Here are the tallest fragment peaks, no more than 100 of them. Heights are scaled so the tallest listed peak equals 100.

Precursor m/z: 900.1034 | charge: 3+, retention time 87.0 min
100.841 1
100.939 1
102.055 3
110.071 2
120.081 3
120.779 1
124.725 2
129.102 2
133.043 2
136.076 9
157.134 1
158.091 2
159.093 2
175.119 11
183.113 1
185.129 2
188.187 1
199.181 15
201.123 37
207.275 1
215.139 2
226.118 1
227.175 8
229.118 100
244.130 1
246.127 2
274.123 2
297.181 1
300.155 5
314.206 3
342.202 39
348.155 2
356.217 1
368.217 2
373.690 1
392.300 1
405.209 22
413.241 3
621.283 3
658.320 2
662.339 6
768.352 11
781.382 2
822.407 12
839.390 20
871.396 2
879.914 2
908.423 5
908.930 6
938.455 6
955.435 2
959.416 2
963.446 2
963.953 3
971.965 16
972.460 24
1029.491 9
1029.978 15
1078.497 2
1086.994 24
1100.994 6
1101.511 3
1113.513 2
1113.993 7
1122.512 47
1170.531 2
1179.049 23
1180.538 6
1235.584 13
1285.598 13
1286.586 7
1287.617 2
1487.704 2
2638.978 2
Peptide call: VEIIANDQGN[Deamidated]RTTPSYVAFTDTER
Probability: 0.75
Alternatives: VEILANDQGN[Deamidated]RTTPSYVAFTDTER (prob. 0.20)
Observed mass: 2697.288 Da
Peak assignments under the best match: 175.119: y_1, 405.209: y_3, 621.283: y_5, 768.352: y_6, 839.390: y_7, 938.455: y_8, 1101.511: y_9, 1285.598: y_11, 1487.704: y_13, 822.407: y_14^2, 879.914: y_15^2, 908.423: y_16^2, 972.460: y_17^2, 1029.978: y_18^2, 1086.994: y_19^2, 1122.512: y_20^2, 1179.049: y_21^2, 1235.584: y_22^2, 229.118: b_2, 342.202: b_3, 158.091: y_1-NH3, 1170.531: y_10-H2O, 871.396: y_15-NH3^2, 963.446: y_17-H2O^2, 963.953: y_17-NH3^2, 1113.513: y_20-H2O^2, 1113.993: y_20-NH3^2, 201.123: a_2, 314.206: a_3, 157.134: internal IA-CO, 185.129: internal IA, 199.181: internal II-CO, 227.175: internal II, 300.155: internal TTP, 348.155: internal PSY, 356.217: internal EII, 102.055: imm(E), 120.081: imm(F), 136.076: imm(Y), 908.930: y_16^2 M+1

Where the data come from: The study's record names Homo sapiens and Mus musculus. Experimental condition: material: exosomes from cell culture supernatant; extract: sequential ultracentrifugation, tryptic digest. Proteolytic enzyme: trypsin. Fragmentation: HCD.